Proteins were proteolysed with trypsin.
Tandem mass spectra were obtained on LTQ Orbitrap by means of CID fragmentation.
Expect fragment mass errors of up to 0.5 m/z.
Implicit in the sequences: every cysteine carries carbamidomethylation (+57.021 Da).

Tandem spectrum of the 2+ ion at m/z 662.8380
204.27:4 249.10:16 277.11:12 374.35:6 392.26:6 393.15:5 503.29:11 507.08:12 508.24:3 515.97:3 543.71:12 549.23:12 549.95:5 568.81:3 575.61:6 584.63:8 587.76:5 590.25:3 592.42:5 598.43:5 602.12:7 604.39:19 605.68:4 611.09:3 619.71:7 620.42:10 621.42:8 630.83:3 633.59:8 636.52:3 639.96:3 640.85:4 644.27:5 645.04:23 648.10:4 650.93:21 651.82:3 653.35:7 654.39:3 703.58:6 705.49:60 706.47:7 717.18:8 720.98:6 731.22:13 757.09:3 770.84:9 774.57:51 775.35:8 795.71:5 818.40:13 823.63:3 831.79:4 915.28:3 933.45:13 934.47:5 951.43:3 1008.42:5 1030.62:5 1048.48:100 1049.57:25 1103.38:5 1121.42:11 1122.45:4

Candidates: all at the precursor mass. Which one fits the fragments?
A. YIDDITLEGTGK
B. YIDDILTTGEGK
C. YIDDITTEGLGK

YIDDITTEGLGK, candidate C.

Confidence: 99%
Fragment matches: y2 = 204.27, a2 = 249.10, b2 = 277.11, y4 = 374.35, b3 = 392.26, y5 = 503.29, b4 = 507.08, b4 isotope = 508.24, b5-H2O = 602.12, y6 = 604.39, b5 = 620.42, y7 = 705.49, y7 isotope = 706.47, y8 = 818.40, y9 = 933.45, y9 isotope = 934.47, b8 = 951.43, b9 = 1008.42, y10-H2O = 1030.62, y10 = 1048.48, y10 isotope = 1049.57, b10-H2O = 1103.38, b10 = 1121.42, b10 isotope = 1122.45